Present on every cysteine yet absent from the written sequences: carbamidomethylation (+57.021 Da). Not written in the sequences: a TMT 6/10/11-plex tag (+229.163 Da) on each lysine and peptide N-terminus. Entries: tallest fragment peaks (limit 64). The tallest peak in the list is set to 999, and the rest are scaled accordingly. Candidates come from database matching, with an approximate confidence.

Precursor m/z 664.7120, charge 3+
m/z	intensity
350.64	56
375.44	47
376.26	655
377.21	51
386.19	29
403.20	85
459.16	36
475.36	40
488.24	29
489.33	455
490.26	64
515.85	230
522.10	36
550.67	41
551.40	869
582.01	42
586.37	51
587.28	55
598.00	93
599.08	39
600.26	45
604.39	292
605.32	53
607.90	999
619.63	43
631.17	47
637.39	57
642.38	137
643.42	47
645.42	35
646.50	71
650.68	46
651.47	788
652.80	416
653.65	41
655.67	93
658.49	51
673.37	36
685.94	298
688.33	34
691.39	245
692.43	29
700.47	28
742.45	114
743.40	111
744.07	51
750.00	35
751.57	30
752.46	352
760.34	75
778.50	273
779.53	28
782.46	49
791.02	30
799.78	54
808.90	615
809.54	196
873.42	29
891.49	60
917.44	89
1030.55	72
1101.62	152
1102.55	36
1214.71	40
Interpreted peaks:
ion	m/z
y1 +K	376.26
y2 +L	489.33
y3 +D	604.39
y4 +S	691.39
y5 +S	778.50
y6 +L	891.49
y10²⁺	652.80
b4	688.33
b6 +TQ	917.44
b7 +L	1030.55
b7²⁺	515.85
b8 +A	1101.62
b8²⁺	551.40
b9 +L	1214.71
b9²⁺	607.90
b10²⁺ +S	651.47
b12²⁺ +SD	752.46
b13²⁺ +L	808.90
y3-H2O	586.37
y4-H2O	673.37
b10-H2O²⁺	642.38
b11-H2O²⁺	685.94
y1 M+1	377.21
y2 M+1	490.26
y3 M+1	605.32
y4 M+1	692.43
y5 M+1	779.53
b8 M+1	1102.55
Leading candidate: SLEETQLALSSDLK
Certainty: 99%
Mods: only the fixed ones
Chemical formula: C81[13C]8H152N18[15N]2O30
Share of listed intensity explained: 79%
Protein: Cytoskeleton-associated protein 4 (Ckap4, D3ZH41)
Precursor neutral mass: 1991.114 Da
Order taken from the database: S1-E4, T5-Q6

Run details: Species sampled: Rattus norvegicus. The sample: strain: Han Wistar (RjHan:WI); time: 12 weeks on diet; diet: CDAA and CSAA animals mixed in one TMT plex. enzyme=trypsin. The measurements used Orbitrap Fusion Lumos as the mass spectrometer and CID for fragmentation. MS2 resolution: low (0.5 m/z tolerance).